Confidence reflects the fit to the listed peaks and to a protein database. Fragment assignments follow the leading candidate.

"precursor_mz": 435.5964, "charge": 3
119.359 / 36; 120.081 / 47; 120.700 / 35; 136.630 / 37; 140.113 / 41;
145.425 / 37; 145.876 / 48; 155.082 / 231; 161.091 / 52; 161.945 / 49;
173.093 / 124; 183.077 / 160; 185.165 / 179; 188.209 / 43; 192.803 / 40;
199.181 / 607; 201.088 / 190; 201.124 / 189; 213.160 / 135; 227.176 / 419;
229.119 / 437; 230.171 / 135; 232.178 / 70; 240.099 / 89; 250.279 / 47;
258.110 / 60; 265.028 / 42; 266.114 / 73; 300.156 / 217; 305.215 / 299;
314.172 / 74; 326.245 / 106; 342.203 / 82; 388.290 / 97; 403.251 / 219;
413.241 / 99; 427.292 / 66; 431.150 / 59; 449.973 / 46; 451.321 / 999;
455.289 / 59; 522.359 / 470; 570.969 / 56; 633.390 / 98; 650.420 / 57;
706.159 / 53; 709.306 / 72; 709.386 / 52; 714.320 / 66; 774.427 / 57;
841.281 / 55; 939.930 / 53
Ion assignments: 451.321 y1 +K[TMTpro], 522.359 y2 +A, 650.420 y3 +Q, 227.176 b2 +LL, 326.245 b3 +V, 455.289 b4 +E, 633.390 y3-NH3, 199.181 a2, 427.292 a4, 300.156 internal VEA, 342.203 internal LVE, 413.241 internal LVEA, 305.215 whole tag
Match: LLVEAEQAK[TMTpro]
Match confidence: 0.99
Monoisotopic mass: 1303.7672 Da
Bond coverage: 6 of 8
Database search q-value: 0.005
Protein match: Hyaluronan and proteoglycan link protein 1 (Hapln1, Q9QUP5)
Position in protein: 42-50
Neutral mass: 1303.767 Da
Residues whose order the peaks leave open: A5-E6

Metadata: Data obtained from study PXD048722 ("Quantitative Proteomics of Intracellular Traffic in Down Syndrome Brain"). In terms of species, the sample is from Mus musculus. The sample: strain: Ts65Dn x B6C3F1 offspring; material: cerebral cortex synaptic fraction; extract: Triton-insoluble synaptic fraction. The digesting enzyme was trypsin. Mass spectrometer: Orbitrap Fusion.